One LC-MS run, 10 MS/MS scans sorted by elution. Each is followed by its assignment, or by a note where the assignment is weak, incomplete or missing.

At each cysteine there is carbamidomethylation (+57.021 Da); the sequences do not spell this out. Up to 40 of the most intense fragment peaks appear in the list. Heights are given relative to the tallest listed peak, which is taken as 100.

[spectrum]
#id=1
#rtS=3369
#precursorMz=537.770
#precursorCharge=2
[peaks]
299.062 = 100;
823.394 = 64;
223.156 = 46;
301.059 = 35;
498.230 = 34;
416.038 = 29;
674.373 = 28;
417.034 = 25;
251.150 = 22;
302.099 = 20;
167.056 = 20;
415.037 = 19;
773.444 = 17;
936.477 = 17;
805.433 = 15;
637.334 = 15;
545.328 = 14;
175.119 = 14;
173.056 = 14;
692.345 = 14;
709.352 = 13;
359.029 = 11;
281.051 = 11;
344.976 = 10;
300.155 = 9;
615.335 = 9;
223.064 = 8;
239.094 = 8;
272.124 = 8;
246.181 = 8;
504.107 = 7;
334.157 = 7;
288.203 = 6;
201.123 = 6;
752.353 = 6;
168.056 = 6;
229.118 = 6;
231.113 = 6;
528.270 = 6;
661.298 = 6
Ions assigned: 175.119 y1 +R, 637.334 y5, 752.353 y6 +D, 823.394 y7 +A, 936.477 y8 +I, 251.150 b2 +HI, 223.156 a2, 528.270 parent-H2O^2, 300.155 int IAD
Assignment: HIADYLGER with an M+1 precursor (highly likely)
Modified residues: none
Bonds covered: 5 of 8

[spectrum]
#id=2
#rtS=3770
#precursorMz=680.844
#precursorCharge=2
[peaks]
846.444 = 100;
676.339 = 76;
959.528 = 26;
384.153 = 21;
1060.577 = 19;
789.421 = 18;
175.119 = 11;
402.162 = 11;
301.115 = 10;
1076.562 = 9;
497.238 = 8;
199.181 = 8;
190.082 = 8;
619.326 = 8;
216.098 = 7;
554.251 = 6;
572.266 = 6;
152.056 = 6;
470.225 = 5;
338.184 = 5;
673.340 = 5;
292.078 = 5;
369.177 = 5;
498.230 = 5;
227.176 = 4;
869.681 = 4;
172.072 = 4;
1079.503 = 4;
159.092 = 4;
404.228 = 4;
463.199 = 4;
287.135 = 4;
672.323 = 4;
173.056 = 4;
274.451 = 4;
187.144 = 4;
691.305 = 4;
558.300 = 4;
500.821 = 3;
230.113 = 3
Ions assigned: 175.119 y1 +R, 676.339 y7, 789.421 y8 +I, 846.444 y9 +G, 959.528 y10 +L, 1060.577 y11 +T, 173.056 b2 +N[Deamidated]G, 301.115 b3 +Q, 402.162 b4 +T, 572.266 b6 +LG, 384.153 b4-H2O, 497.238 b5-H2O, 172.072 int GN, 230.113 int QT, 287.135 int GQT
Assignment: N[Deamidated]GQTLGIGSGNVSR (almost certain)
Modified residues: deamidation on N1
Bonds covered: 7 of 13

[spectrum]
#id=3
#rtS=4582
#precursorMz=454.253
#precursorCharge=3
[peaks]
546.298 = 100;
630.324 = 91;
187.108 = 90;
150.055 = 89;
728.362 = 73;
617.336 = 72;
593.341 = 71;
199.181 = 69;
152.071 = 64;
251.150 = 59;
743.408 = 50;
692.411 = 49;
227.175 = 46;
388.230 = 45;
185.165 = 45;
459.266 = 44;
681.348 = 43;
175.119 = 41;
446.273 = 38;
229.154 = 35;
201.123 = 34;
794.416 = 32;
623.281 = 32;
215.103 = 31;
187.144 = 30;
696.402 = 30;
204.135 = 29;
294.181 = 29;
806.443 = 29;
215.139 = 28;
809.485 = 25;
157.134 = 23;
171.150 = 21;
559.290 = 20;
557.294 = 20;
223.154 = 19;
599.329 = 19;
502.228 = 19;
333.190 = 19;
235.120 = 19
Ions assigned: 175.119 y1 +R, 388.230 y3 +VN, 459.266 y4 +A, 546.298 y5 +S, 617.336 y6 +A, 559.290 b5, 630.324 b6 +A, 743.408 b7 +L, 599.329 y6-H2O, 502.228 int PFGEA
Assignment: KPFGEALASAVNR with an M+1 precursor (almost certain)
Modified residues: none
Bonds covered: 7 of 12

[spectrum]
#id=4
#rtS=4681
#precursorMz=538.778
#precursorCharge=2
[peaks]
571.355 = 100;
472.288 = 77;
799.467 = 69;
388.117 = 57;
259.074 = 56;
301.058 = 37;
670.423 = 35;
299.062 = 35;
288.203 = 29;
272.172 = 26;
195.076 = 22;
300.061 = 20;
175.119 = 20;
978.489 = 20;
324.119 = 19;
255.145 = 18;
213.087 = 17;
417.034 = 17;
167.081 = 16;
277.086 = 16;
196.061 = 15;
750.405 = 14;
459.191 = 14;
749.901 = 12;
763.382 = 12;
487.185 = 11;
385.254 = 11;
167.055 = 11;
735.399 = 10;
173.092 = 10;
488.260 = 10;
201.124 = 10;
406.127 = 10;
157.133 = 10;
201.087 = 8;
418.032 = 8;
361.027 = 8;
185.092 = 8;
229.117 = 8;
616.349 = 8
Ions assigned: 488.260 y4, 616.349 y5 +K, 763.382 y6 +M[Oxidation], 201.087 b2 +EA, 173.092 a2
Assignment: EAIM[Oxidation]KPQLM (more likely than not)

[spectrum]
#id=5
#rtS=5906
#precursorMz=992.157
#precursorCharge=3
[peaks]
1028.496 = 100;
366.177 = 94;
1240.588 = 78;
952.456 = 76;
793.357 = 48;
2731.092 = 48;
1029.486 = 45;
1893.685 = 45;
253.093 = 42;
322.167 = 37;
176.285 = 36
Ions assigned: 1028.496 y8, 1240.588 y21^2, 253.093 b2 +DH, 366.177 b3 +L
Assignment: DHLKPQNLEGISNEQIEPHFEAHYK with an M+1 precursor (about even)

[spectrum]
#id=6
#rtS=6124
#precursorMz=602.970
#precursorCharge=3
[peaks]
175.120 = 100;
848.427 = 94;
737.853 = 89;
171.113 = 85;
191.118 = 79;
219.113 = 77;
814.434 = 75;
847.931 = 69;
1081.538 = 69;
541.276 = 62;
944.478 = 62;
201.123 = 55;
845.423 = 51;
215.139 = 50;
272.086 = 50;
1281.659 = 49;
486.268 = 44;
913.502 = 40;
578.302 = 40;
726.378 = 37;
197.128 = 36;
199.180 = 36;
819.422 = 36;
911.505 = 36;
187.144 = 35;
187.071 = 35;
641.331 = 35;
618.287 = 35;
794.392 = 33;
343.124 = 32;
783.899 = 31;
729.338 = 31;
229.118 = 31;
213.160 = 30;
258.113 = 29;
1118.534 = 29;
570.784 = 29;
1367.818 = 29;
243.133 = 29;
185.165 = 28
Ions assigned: 175.120 y1 +R, 578.302 y5, 814.434 y7 +HV, 913.502 y8 +V, 737.853 y14^2, 794.392 y15^2 +I, 219.113 b2 +FA, 729.338 y14-NH3^2, 191.118 a2
Assignment: FAISNDSSAVHVANAFR with an M+1 precursor (highly likely)
Modified residues: none
Bonds covered: 6 of 16

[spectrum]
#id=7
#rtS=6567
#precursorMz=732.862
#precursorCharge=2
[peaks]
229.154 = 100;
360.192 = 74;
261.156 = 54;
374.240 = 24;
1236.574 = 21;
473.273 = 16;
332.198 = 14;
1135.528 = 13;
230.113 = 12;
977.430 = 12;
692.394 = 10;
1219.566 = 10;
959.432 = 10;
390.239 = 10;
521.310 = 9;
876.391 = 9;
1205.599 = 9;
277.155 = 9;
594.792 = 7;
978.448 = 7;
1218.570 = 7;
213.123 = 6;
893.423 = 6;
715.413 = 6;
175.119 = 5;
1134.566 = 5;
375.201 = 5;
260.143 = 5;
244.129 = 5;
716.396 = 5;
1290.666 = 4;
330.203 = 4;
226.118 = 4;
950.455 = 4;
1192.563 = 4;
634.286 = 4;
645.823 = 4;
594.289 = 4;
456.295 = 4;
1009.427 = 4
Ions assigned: 229.154 y2 +PL, 330.203 y3 +T, 1205.599 y11, 260.143 b2 +KM, 893.423 b7, 950.455 b8 +G, 1135.528 b10 +GQ, 1236.574 b11 +T, 876.391 b7-NH3, 1218.570 b11-H2O, 634.286 int PPYFE, 1219.566 b11-H2O M+1
Assignment: KMPPYFEGGQTPL (highly likely)
Modified residues: none
Bonds covered: 5 of 12

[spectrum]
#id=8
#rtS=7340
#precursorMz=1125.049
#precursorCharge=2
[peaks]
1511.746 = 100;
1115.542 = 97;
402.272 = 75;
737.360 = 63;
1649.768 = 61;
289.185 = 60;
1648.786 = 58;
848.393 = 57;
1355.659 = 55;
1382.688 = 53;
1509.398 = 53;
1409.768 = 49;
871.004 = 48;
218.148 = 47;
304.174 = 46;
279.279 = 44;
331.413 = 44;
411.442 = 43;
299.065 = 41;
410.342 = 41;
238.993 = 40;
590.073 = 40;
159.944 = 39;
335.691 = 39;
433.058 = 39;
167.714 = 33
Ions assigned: 218.148 y2 +AK, 289.185 y3 +A, 402.272 y4 +L, 1382.688 y12, 1511.746 y13 +E, 1648.786 y14 +H, 737.360 b7, 848.393 b8-H2O, 1115.542 parent-H2O^2
Assignment: EGAITQHEFDQVEAQYLAAK with an M+1 precursor (highly likely)
Modified residues: none
Bonds covered: 6 of 19

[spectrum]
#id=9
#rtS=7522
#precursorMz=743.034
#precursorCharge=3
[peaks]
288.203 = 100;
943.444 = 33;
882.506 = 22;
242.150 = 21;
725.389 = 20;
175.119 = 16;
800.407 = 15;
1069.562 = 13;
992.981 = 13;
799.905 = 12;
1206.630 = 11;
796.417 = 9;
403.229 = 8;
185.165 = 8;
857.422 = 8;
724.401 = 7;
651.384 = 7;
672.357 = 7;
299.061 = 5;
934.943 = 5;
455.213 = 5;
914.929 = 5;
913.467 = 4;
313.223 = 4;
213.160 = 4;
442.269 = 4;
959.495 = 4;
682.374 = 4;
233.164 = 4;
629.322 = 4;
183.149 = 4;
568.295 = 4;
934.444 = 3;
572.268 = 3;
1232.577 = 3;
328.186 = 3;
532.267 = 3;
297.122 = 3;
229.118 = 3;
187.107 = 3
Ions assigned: 175.119 y1 +R, 288.203 y2 +L, 651.384 y5 +LSY, 913.467 y7 +FD, 1069.562 y9 +GV, 1206.630 y10 +H, 672.357 y11^2 +H, 799.905 y14^2 +GPT, 857.422 y15^2 +D, 914.929 y16^2 +D, 943.444 y17^2 +G, 992.981 y18^2 +V, 242.150 b3 +AGL, 934.444 y17-H2O^2, 934.943 y17-NH3^2, 185.165 int LV-CO, 213.160 int LV, 229.118 int DL, 800.407 y14^2 M+1
Assignment: AGLVGDDGPTHHGVFDLSYLR with an M+1 precursor (almost certain)
Modified residues: none
Bonds covered: 12 of 20

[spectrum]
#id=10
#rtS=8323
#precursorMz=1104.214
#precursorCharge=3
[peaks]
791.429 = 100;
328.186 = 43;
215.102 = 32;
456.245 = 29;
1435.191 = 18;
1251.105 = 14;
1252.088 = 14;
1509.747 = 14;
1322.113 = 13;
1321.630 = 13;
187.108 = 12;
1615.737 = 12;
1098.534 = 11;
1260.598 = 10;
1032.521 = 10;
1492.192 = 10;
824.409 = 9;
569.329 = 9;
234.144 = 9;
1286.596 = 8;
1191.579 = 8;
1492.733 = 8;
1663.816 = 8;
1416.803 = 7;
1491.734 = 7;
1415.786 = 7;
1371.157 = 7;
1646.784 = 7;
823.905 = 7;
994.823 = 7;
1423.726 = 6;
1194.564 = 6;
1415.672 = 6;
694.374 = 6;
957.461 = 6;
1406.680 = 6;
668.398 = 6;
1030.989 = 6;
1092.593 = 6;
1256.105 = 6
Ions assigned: 234.144 y2 +SK, 694.374 y6, 791.429 y7 +P, 1092.593 y10 +TSI, 1509.747 y15, 1646.784 y16 +H, 823.905 y16^2, 1191.579 y23^2, 1256.105 y24^2 +E, 1321.630 y25^2 +M, 1371.157 y26^2 +V, 1406.680 y27^2 +A, 1435.191 y28^2 +G, 1491.734 y29^2 +I, 994.823 y29^3, 1032.521 y30^3 +L, 215.102 b2 +DV, 328.186 b3 +L, 569.329 b6 +IGA, 668.398 b7 +V, 1663.816 b16, 1492.733 y15-NH3, 1194.564 b24-H2O^2, 1251.105 b25-H2O^2, 187.108 a2, 824.409 y16^2 M+1
Assignment: DVLIGAVMEHIEEAGVHSGDSATSIPPYSLSK with an M+1 precursor (highly likely)
Modified residues: none
Bonds covered: 14 of 31

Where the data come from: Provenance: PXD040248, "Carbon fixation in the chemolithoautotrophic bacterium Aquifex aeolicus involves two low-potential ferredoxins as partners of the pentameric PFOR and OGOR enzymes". This sample is of Aquifex aeolicus origin. The sample: strain: VF5; material: cells; medium: SME mineral medium with thiosulfate under H2/CO2; time: late exponential phase; extract: total protein extract (5% SDS), S-Trap digestion. Protease: trypsin. The peptide ions were fragmented by HCD; the mass spectrometer was Q Exactive.